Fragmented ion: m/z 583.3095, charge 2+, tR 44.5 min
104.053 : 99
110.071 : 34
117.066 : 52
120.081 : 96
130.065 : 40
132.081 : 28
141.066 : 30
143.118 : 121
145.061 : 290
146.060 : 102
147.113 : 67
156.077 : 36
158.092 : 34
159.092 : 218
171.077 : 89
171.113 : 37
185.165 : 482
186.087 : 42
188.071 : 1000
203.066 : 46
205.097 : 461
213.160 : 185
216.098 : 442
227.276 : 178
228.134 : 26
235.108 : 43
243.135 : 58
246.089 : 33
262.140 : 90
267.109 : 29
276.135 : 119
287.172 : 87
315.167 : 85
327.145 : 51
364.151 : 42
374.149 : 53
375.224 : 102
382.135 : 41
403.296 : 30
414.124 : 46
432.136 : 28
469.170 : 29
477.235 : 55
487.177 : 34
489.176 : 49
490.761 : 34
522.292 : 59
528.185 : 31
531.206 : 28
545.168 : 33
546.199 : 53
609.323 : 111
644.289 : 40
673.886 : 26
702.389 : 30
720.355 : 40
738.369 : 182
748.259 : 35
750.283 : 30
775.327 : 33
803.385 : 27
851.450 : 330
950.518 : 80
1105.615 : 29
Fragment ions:
| m/z | ion |
|---|---|
| 117.066 | a2 |
| 120.081 | F immonium |
| 145.061 | b2 |
| 147.113 | y1 |
| 216.098 | b3 |
| 228.134 | int(GAV) |
| 262.140 | y2 |
| 287.172 | a4 |
| 315.167 | b4 |
| 364.151 | int(ESF) |
| 375.224 | y3 |
| 477.235 | int(IESF) |
| 522.292 | y4 |
| 609.323 | y5 |
| 720.355 | y6-18 |
| 738.369 | y6 |
| 851.450 | y7 |
| 950.518 | y8 |
Putative peptide: SGAVIESFLDK
Estimated probability: 99%
Monoisotopic mass: 1164.6027 Da | Intensity explained: 34% | Backbone bonds with an ion: 9 of 10 | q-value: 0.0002 | Residues the ladder does not order: S1-G2

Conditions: Cleavage enzyme: trypsin. Frag. method: HCD.